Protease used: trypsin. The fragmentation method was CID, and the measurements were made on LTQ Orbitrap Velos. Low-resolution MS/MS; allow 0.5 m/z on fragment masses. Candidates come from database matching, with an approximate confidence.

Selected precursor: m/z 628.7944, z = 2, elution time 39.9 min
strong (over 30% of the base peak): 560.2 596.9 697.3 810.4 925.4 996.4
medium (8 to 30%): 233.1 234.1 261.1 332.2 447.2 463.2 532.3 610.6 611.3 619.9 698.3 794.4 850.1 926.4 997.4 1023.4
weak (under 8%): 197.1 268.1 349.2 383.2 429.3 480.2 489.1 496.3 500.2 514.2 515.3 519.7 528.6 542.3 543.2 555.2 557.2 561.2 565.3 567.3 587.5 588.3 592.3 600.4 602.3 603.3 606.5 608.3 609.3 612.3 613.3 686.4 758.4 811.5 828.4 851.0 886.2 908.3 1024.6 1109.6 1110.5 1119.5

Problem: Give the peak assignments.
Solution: 234.1 = y2 +SK, 463.2 = y4 +ND, 697.3 = y6 +AY, 810.4 = y7 +I, 925.4 = y8 +D, 996.4 = y9 +A, 1109.6 = y10 +L, 555.2 = y10++, 261.1 = b2 +M(+15.99)L, 332.2 = b3 +A, 447.2 = b4 +D, 560.2 = b5 +I, 794.4 = b7 +AY, 1023.4 = b9 +ND, 608.3 = y5-H2O, 609.3 = y5-NH3, 542.3 = b5-H2O, 233.1 = a2, 532.3 = a5, 603.3 = a6, 619.9 = parent-H2O++, 543.2 = b5-H2O iso1, 561.2 = b5 iso1, 698.3 = y6 iso1, 811.5 = y7 iso1, 926.4 = y8 iso1, 997.4 = y9 iso1, 1024.6 = b9 iso1

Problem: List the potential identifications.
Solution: M(+15.99)LADIAYNDSK, near certain, 99%

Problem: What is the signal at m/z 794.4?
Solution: Ion b7 is the peak at m/z 794.4: the first 7 residues (MLADIAY), charge 1+.

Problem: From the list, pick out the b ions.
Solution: b2, b3, b4, b5, b7 and b9.

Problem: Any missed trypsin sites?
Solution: None.

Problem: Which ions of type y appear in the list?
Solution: y2, y4, y6, y7, y8, y9 and y10.